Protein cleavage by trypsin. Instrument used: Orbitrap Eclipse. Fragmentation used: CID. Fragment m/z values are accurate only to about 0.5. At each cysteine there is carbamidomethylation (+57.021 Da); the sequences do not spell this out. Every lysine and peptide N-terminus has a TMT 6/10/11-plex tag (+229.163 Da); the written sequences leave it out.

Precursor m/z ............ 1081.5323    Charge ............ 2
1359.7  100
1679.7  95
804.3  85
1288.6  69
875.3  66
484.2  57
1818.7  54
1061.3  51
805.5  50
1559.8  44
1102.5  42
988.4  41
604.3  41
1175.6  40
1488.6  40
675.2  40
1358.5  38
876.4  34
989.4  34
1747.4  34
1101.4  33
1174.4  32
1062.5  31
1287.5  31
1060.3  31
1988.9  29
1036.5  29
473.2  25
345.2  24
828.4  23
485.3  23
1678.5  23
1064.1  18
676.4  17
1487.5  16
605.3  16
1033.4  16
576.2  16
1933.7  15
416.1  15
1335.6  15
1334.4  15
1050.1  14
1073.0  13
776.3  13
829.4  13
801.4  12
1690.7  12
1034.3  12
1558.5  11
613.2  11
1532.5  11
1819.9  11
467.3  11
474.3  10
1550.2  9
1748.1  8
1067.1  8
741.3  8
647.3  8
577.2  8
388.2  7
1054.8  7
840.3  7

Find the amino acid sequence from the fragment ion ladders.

With a charge of 2+, the precursor at m/z 1081.5323 amounts to 2161.050 Da as a neutral molecule.

Series: y; read from: C-terminus; start: water plus a proton (19.018):
y 484.2: +465.2 = a gap, left open
y 613.2: +129.0 = E
y 741.3: +128.1 = Q
y 828.4: +87.1 = S
y 988.4: +160.0 = C(+57.02)
y 1101.4: +113.0 = L/I
y 1287.5: +186.1 = W
y 1358.5: +71.0 = A
y 1487.5: +129.0 = E
Taking the last y ion from MH+ leaves 674.6 = a gap, left open

The b ladder begins at 1.007 (a proton) and is read from the N-terminus:
b1 345.2: +344.2 = D with the terminal +229.16
b2 416.1: +70.9 = A
b3 473.2: +57.1 = G
b4 604.3: +131.1 = M
b5 675.2: +70.9 = A
b6 804.3: +129.1 = E
b7 875.3: +71.0 = A
b8 1061.3: +186.0 = W
b9 1174.4: +113.1 = L/I
b10 1334.4: +160.0 = C(+57.02)
b 1678.5: +344.1 = a gap, left open
Spacing between the final b ion and MH+ minus water: 465.5 = a gap, left open

Combined: DAGMAEAWLCSQE[465.2]. These steps give only the mass of each gap. L is written for L/I.

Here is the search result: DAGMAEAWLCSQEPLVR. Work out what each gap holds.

PLVR accounts for the 465.2 gap (calc. 465.306).
Total: 2161.050 Da calculated, 2161.050 Da from the precursor.

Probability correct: 99%
Labelled peaks: y_4 at 484.2, y_5 at 613.2, y_6 at 741.3, y_7 at 828.4, y_8 at 988.4, y_9 at 1101.4, y_10 at 1287.5, y_11 at 1358.5, y_12 at 1487.5, b_1 at 345.2, b_2 at 416.1, b_3 at 473.2, b_4 at 604.3, b_5 at 675.2, b_6 at 804.3, b_7 at 875.3, b_8 at 1061.3, b_9 at 1174.4, b_10 at 1334.4, b_13 at 1678.5, b_12-NH3 at 1532.5, a_2 at 388.2, a_4 at 576.2, a_5 at 647.3, a_6 at 776.3, a_8 at 1033.4, b_3 M+1 at 474.3, y_4 M+1 at 485.3, b_4 M+1 at 605.3, b_5 M+1 at 676.4, b_6 M+1 at 805.5, y_7 M+1 at 829.4, b_7 M+1 at 876.4, b_10 M+1 at 1335.6